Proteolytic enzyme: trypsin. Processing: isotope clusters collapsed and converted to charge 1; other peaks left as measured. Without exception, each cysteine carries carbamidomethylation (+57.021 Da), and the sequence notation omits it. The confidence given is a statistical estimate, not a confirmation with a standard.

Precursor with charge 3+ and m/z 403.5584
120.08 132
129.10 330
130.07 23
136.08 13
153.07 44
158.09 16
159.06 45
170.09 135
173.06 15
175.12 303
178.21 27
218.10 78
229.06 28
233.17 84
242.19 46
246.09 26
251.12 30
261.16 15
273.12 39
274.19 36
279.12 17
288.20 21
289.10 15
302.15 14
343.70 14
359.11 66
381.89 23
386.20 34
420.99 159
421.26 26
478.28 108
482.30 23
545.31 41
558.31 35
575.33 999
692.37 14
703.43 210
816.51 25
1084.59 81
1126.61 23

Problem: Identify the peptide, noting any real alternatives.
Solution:
#1 NMFLKPGFVR, probability 99%

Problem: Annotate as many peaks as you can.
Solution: imm. F at 120.08, y1-NH3 at 158.09, y1 at 175.12, a2 at 218.10, b2-NH3 at 229.06, int FL-CO at 233.17, int LK at 242.19, b2 at 246.09, int MF-CO at 251.12, int FL at 261.16, y2 at 274.19, int MF at 279.12, int PGF at 302.15, y6-NH3++ at 343.70, y3 at 421.26, y4 at 478.28, y8++ at 482.30, y5-NH3 at 558.31, y5 at 575.33, y6 at 703.43, y7 at 816.51